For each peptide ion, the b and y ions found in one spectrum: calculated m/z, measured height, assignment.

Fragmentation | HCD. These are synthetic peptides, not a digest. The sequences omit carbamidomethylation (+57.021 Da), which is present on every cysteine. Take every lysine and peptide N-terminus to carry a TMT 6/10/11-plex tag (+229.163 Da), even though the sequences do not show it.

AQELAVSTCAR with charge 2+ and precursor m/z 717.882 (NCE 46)
m/z 175.119 (I 68.0)[y1]  m/z 246.156 (I 17.0)[y2]  m/z 301.207 (I 55.0)[b1]
m/z 406.187 (I 9.0)[y3]  m/z 429.266 (I 43.0)[b2]  m/z 507.234 (I 7.0)[y4]
m/z 558.308 (I 100.0)[b3]  m/z 594.266 (I 10.0)[y5]  m/z 671.393 (I 61.0)[b4]
m/z 693.335 (I 6.0)[y6]  m/z 742.430 (I 56.0)[b5]  m/z 764.372 (I 9.0)[y7]
m/z 841.498 (I 9.0)[b6]  m/z 877.456 (I 10.0)[y8]  m/z 928.530 (I 3.0)[b7]
m/z 1006.499 (I 4.0)[y9]  m/z 1134.557 (I 2.0)[y10]

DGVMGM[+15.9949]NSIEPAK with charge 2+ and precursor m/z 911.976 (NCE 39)
m/z 345.197 (I 89.0)[b1]  m/z 376.276 (I 40.0)[y1]  m/z 402.219 (I 12.0)[b2]
m/z 447.313 (I 6.0)[y2]  m/z 501.287 (I 24.0)[b3]  m/z 544.366 (I 100.0)[y3]
m/z 632.328 (I 14.0)[b4]  m/z 673.408 (I 20.0)[y4]  m/z 689.349 (I 13.0)[b5]
m/z 786.492 (I 6.0)[y5]  m/z 873.524 (I 7.0)[y6]  m/z 987.567 (I 6.0)[y7]
m/z 1037.459 (I 3.0)[b8]  m/z 1279.586 (I 3.0)[b10]

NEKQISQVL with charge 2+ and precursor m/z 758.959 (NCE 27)
m/z 231.170 (I 2.0)[y2]  m/z 344.213 (I 2.0)[b1]  m/z 359.229 (I 1.0)[y3]
m/z 446.261 (I 1.0)[y4]  m/z 473.256 (I 3.0)[b2]  m/z 479.790 (I 5.0)[b4^2]
m/z 536.332 (I 17.0)[b5^2]  m/z 579.848 (I 11.0)[b6^2]  m/z 643.877 (I 66.0)[b7^2]
m/z 693.411 (I 100.0)[b8^2]  m/z 958.572 (I 2.0)[b4]  m/z 1044.661 (I 2.0)[y7]
m/z 1071.656 (I 3.0)[b5]  m/z 1158.688 (I 3.0)[b6]  m/z 1173.704 (I 1.0)[y8]

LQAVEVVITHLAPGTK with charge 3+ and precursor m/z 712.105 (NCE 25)
m/z 376.276 (I 1.0)[y1]  m/z 476.793 (I 6.0)[y7^2]  m/z 527.316 (I 4.0)[y8^2]
m/z 534.345 (I 2.0)[y3]  m/z 583.858 (I 2.0)[y9^2]  m/z 631.398 (I 70.0)[y4]
m/z 633.393 (I 2.0)[y10^2]  m/z 660.398 (I 26.0)[b10^2]  m/z 702.435 (I 42.0)[y5]
m/z 716.940 (I 60.0)[b11^2]  m/z 752.458 (I 100.0)[b12^2]  m/z 770.461 (I 3.0)[b5]
m/z 815.519 (I 13.0)[y6]  m/z 829.496 (I 1.0)[b14^2]  m/z 869.529 (I 3.0)[b6]
m/z 896.530 (I 1.0)[y15^2]  m/z 952.578 (I 4.0)[y7]  m/z 968.598 (I 5.0)[b7]
m/z 1053.625 (I 3.0)[y8]  m/z 1081.682 (I 5.0)[b8]  m/z 1182.729 (I 7.0)[b9]

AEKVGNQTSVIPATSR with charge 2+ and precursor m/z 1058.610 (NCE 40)
m/z 175.119 (I 60.5)[y1]  m/z 301.207 (I 21.1)[b1]  m/z 430.250 (I 31.6)[b2]
m/z 531.289 (I 100.0)[y5]  m/z 643.877 (I 29.0)[b8^2]  m/z 644.373 (I 29.0)[y6]
m/z 687.393 (I 65.8)[b9^2]  m/z 736.927 (I 18.4)[b10^2]  m/z 787.508 (I 31.6)[b3]
m/z 793.469 (I 18.4)[b11^2]  m/z 830.473 (I 29.0)[y8]  m/z 886.576 (I 10.5)[b4]
m/z 931.521 (I 26.3)[y9]  m/z 1173.622 (I 13.2)[y11]  m/z 1230.644 (I 36.8)[y12]
m/z 1286.747 (I 21.1)[b8]  m/z 1329.712 (I 15.8)[y13]  m/z 1373.779 (I 18.4)[b9]

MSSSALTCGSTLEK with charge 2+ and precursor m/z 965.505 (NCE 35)
m/z 361.211 (I 57.0)[b1]  m/z 376.276 (I 100.0)[y1]  m/z 448.243 (I 36.0)[b2]
m/z 505.318 (I 43.0)[y2]  m/z 535.275 (I 28.0)[b3]  m/z 618.402 (I 29.0)[y3]
m/z 622.307 (I 41.0)[b4]  m/z 693.344 (I 69.0)[b5]  m/z 719.450 (I 19.0)[y4]
m/z 806.428 (I 62.0)[b6]  m/z 863.504 (I 41.0)[y6]  m/z 907.476 (I 35.0)[b7]
m/z 1023.534 (I 40.0)[y7]  m/z 1067.506 (I 14.0)[b8]  m/z 1124.582 (I 56.0)[y8]
m/z 1211.560 (I 13.0)[b10]  m/z 1237.666 (I 24.0)[y9]  m/z 1308.703 (I 17.0)[y10]
m/z 1312.607 (I 11.0)[b11]  m/z 1395.735 (I 12.0)[y11]  m/z 1425.692 (I 9.0)[b12]
m/z 1482.767 (I 11.0)[y12]  m/z 1554.734 (I 13.0)[b13]  m/z 1569.799 (I 15.0)[y13]

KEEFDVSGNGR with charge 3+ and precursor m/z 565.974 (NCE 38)
m/z 175.119 (I 15.0)[y1]  m/z 232.140 (I 3.0)[y2]  m/z 294.218 (I 5.0)[b1^2]
m/z 346.183 (I 1.0)[y3]  m/z 358.739 (I 11.0)[b2^2]  m/z 403.205 (I 5.0)[y4]
m/z 423.260 (I 25.0)[b3^2]  m/z 490.237 (I 10.0)[y5]  m/z 496.794 (I 5.0)[b4^2]
m/z 554.308 (I 100.0)[b5^2]  m/z 589.305 (I 37.0)[y6]  m/z 603.842 (I 14.0)[b6^2]
m/z 675.869 (I 10.0)[b8^2]  m/z 704.332 (I 7.0)[y7]  m/z 732.890 (I 7.0)[b9^2]
m/z 761.401 (I 15.0)[b10^2]  m/z 851.401 (I 8.0)[y8]  m/z 980.443 (I 4.0)[y9]
m/z 1109.486 (I 4.0)[y10]

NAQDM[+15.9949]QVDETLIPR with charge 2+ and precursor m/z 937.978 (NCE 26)
m/z 272.172 (I 50.0)[y2]  m/z 344.213 (I 25.0)[b1]  m/z 599.388 (I 25.0)[y5]
m/z 658.336 (I 100.0)[b4]  m/z 728.430 (I 100.0)[y6]  m/z 1147.525 (I 50.0)[b8]
m/z 1217.620 (I 25.0)[y10]

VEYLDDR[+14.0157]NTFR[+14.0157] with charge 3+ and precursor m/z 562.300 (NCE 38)
m/z 189.135 (I 20.0)[y1]  m/z 329.239 (I 10.0)[b1]  m/z 336.203 (I 3.0)[y2]
m/z 361.209 (I 32.0)[y5^2]  m/z 418.722 (I 100.0)[y6^2]  m/z 437.251 (I 5.0)[y3]
m/z 458.281 (I 18.0)[b2]  m/z 476.236 (I 2.0)[y7^2]  m/z 551.294 (I 13.0)[y4]
m/z 614.309 (I 4.0)[y9^2]  m/z 621.345 (I 16.0)[b3]  m/z 624.825 (I 2.0)[b8^2]
m/z 675.349 (I 3.0)[b9^2]  m/z 678.831 (I 3.0)[y10^2]  m/z 734.429 (I 4.0)[b4]
m/z 748.883 (I 2.0)[b10^2]  m/z 849.456 (I 25.0)[b5]  m/z 964.482 (I 4.0)[b6]

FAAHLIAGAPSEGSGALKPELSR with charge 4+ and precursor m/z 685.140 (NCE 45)
m/z 175.119 (I 10.0)[y1]  m/z 262.151 (I 2.0)[y2]  m/z 328.690 (I 55.0)[b4^2]
m/z 375.235 (I 5.0)[y3]  m/z 377.239 (I 7.0)[b1]  m/z 385.232 (I 13.0)[b5^2]
m/z 441.774 (I 1.0)[b6^2]  m/z 448.276 (I 27.0)[b2]  m/z 479.798 (I 1.0)[y6^2]
m/z 505.803 (I 1.0)[b8^2]  m/z 519.313 (I 100.0)[b3]  m/z 600.369 (I 1.0)[y9^2]
m/z 601.330 (I 12.0)[y5]  m/z 643.885 (I 1.0)[y10^2]  m/z 656.372 (I 28.0)[b4]
m/z 672.396 (I 5.0)[y11^2]  m/z 736.917 (I 2.0)[y12^2]  m/z 769.456 (I 4.0)[b5]
m/z 780.433 (I 5.0)[y13^2]  m/z 828.960 (I 5.0)[y14^2]  m/z 958.588 (I 2.0)[y6]
m/z 1071.672 (I 1.0)[y7]  m/z 1142.709 (I 1.0)[y8]  m/z 1199.731 (I 2.0)[y9]
m/z 1343.784 (I 3.0)[y11]  m/z 1472.827 (I 1.0)[y12]  m/z 1559.859 (I 2.0)[y13]

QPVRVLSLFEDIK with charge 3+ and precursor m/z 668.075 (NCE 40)
m/z 120.081 (I 34.8)[immonium F]  m/z 355.729 (I 21.2)[b4^2]  m/z 358.229 (I 74.2)[b1]
m/z 376.276 (I 77.3)[y1]  m/z 405.263 (I 6.1)[b5^2]  m/z 455.282 (I 3.0)[b2]
m/z 461.805 (I 9.1)[b6^2]  m/z 489.360 (I 100.0)[y2]  m/z 505.321 (I 18.2)[b7^2]
m/z 554.350 (I 16.7)[b3]  m/z 561.863 (I 12.1)[b8^2]  m/z 604.387 (I 37.9)[y3]
m/z 635.398 (I 15.1)[b9^2]  m/z 699.919 (I 18.2)[b10^2]  m/z 710.451 (I 3.0)[b4]
m/z 733.429 (I 39.4)[y4]  m/z 757.432 (I 86.4)[b11^2]  m/z 774.472 (I 3.0)[y11^2]
m/z 813.974 (I 9.1)[b12^2]  m/z 822.998 (I 53.0)[y12^2]  m/z 880.498 (I 36.4)[y5]
m/z 993.582 (I 19.7)[y6]  m/z 1009.636 (I 6.1)[b7]  m/z 1080.614 (I 13.6)[y7]
m/z 1122.720 (I 7.6)[b8]  m/z 1193.698 (I 9.1)[y8]  m/z 1269.788 (I 6.1)[b9]
m/z 1292.766 (I 4.5)[y9]  m/z 1398.831 (I 4.5)[b10]  m/z 1513.858 (I 19.7)[b11]